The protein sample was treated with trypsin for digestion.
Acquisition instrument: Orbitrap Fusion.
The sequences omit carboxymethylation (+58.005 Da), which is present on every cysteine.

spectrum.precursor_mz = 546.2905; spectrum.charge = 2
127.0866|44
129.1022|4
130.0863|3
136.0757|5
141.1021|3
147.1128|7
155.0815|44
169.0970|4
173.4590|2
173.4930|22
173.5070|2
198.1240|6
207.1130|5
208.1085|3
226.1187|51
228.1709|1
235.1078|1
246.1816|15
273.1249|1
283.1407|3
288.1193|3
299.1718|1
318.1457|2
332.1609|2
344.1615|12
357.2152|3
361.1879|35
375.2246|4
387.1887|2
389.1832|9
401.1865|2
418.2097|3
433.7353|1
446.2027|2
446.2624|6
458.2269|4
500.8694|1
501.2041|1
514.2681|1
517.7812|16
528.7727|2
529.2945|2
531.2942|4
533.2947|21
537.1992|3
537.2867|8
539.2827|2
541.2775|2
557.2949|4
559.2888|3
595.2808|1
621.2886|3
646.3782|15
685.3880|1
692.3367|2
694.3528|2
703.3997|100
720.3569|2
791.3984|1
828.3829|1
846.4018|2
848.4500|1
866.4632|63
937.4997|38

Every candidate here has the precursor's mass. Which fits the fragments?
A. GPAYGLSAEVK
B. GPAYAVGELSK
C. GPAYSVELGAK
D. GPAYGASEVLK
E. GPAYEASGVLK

Option A. The number of matched b and y ions is 17 for A, 11 for B, 9 for C, 11 for D and 9 for E.

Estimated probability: 99%
Assignments: 703.3997 y7+ | 866.4632 y8+ | 226.1187 b3+ | 155.0815 b2+ | 127.0866 a2+ | 937.4997 y9+ | 361.1879 a4+ | 533.2947 y5+ | 517.7812 y10++ | 646.3782 y6+ | 246.1816 y2+ | 389.1832 b4+ | 537.2867 precursor-H2O++ | 147.1128 y1+ | 198.1240 a3+ | 446.2624 y4+ | 136.0757 immonium Y | 207.1130 int AY-CO | 531.2942 a6+ | 169.0970 int PA | 375.2246 y3+ | 129.1022 y1-H2O+ | 208.1085 b3-H2O+ | 357.2152 y3-H2O+ | 130.0863 y1-NH3+ | 559.2888 b6+ | 418.2097 a5+ | 141.1021 int PA-CO | 288.1193 int SAE | 446.2027 b5+ | 846.4018 b9+ | 387.1887 int SAEV | 541.2775 b6-H2O+ | 332.1609 int PAY | 433.7353 y8++ | 228.1709 y2-H2O+ | 685.3880 y7-H2O+ | 828.3829 b9-H2O+ | 235.1078 int AY | 848.4500 y8-H2O+